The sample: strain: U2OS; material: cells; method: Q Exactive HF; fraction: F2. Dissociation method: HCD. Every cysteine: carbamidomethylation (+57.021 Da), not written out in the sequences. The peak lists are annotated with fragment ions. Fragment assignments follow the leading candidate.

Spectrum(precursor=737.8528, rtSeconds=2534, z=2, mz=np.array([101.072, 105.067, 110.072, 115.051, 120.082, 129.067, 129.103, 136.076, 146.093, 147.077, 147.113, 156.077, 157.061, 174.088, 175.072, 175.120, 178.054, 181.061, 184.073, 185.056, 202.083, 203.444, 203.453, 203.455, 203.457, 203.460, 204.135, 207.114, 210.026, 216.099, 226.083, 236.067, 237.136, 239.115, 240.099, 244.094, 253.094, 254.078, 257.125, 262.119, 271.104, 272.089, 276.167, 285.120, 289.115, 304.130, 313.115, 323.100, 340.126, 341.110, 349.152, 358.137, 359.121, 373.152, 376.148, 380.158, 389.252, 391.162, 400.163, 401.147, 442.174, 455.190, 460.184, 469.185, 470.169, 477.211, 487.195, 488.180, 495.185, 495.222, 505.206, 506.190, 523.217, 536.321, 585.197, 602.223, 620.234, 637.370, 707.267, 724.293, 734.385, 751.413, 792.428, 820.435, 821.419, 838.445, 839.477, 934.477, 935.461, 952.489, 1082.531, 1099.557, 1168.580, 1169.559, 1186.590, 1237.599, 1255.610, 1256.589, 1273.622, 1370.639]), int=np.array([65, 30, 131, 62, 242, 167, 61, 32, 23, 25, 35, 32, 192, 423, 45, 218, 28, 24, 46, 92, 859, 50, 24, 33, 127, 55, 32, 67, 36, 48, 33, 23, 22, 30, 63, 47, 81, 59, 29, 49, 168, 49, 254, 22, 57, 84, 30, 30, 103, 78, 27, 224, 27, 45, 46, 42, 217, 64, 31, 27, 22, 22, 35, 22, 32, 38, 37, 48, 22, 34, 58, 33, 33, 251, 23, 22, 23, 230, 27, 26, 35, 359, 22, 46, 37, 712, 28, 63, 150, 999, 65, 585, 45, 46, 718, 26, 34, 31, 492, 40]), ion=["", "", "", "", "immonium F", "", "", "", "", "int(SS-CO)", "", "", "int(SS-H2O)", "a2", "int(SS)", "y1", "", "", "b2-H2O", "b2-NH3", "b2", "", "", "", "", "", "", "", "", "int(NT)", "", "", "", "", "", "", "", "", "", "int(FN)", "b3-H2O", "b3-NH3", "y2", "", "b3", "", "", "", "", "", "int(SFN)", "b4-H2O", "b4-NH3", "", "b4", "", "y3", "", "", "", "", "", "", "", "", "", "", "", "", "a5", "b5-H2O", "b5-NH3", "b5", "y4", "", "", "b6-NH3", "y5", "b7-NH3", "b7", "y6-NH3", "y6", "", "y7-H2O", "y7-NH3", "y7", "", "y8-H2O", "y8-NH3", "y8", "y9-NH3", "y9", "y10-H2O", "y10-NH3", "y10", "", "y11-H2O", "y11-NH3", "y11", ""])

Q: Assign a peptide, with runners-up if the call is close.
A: NSSSFNSNTFLTR [99%]

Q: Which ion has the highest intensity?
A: m/z 952.489 = y8; the last 8 residues (NSNTFLTR), charge 1+.

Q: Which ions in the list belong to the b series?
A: b2, b3, b4, b5 and b7.

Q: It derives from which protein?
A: Ran GTPase-activating protein 1 (RANGAP1, P46060), residues 503 to 515.

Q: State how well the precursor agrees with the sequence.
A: Since the calculated m/z is 737.8497, the error works out to +4.2 ppm.